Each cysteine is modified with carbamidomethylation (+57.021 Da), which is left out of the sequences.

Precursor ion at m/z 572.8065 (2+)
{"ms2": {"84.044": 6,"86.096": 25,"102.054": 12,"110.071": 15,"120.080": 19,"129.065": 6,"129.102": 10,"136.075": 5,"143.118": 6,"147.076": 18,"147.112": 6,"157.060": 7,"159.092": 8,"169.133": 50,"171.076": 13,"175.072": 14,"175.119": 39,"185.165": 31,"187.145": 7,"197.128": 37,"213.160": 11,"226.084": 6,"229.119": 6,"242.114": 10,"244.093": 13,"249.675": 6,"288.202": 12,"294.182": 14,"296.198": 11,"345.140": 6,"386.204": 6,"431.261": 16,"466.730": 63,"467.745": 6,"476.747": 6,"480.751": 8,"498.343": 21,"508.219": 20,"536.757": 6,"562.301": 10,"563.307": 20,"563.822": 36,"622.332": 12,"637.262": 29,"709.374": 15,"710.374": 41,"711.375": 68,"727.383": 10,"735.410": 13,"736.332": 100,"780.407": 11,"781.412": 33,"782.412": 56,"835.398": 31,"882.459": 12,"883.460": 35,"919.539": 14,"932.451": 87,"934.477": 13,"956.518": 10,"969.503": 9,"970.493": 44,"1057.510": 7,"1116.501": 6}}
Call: VLPVVESMDR - 0.99
Mods: none | Molecular formula: C49H85N13O16S | Precursor error: +2.3 ppm | Share of listed intensity explained: 39% | Backbone bonds with an ion: 6 of 9 | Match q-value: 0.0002 | Taxon: Toxoplasma gondii | Order not fixed by the main ion series: V1-L2, S7-D9
Fragment ions:
imm(E-18): 84.044
imm(L/I): 86.096
imm(E): 102.054
y1: 175.119
a2: 185.165
b2: 213.160
int(PVV): 296.198
y8(2+): 466.730
y4: 508.219
y5: 637.262
y6: 736.332
y7: 835.398
y8: 932.451
b9: 970.493

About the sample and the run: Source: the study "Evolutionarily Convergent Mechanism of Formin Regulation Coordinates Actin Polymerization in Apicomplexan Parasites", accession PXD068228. The origin of the sample is Toxoplasma gondii ME49. Sample details: strain: ME49; extract: in-gel tryptic digest. enzyme=trypsin. Tandem mass spectra were obtained on Orbitrap Eclipse.